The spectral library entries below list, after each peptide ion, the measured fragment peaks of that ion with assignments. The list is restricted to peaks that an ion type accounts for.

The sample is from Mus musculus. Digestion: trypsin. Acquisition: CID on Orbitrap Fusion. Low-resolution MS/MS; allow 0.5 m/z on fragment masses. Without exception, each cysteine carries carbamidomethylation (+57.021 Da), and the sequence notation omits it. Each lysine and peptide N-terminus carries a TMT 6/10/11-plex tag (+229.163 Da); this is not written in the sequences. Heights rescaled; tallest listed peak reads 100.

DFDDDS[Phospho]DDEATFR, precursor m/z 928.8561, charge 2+
623.30 = 4 [y5+] | 722.20 = 5 [b4+] | 879.80 = 100 [prec-H3PO4++] | 1152.43 = 4 [y10-H3PO4+] | 1234.43 = 7 [b8+]
Match probability: 99%

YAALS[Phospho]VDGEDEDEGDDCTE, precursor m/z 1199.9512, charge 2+
535.37 = 14 [b3+] | 678.23 = 24 [y6-H2O+] | 940.17 = 10 [y8+] | 1029.34 = 52 [b7+] | 1068.57 = 10 [b8-H2O+] | 1069.47 = 12 [y9+ or b8-NH3+] | 1117.53 = 10 [b9-H3PO4+] | 1151.00 = 70 [prec-H3PO4++]
1184.23 = 68 [y10+] | 1215.59 = 100 [b9+] | 1330.49 = 23 [b10+] | 1370.36 = 20 [y12+] | 1467.30 = 10 [y13-H2O+] | 1703.79 = 28 [b13+] | 1751.64 = 24 [y15+] | 1875.56 = 26 [b15+]
Match probability: 99%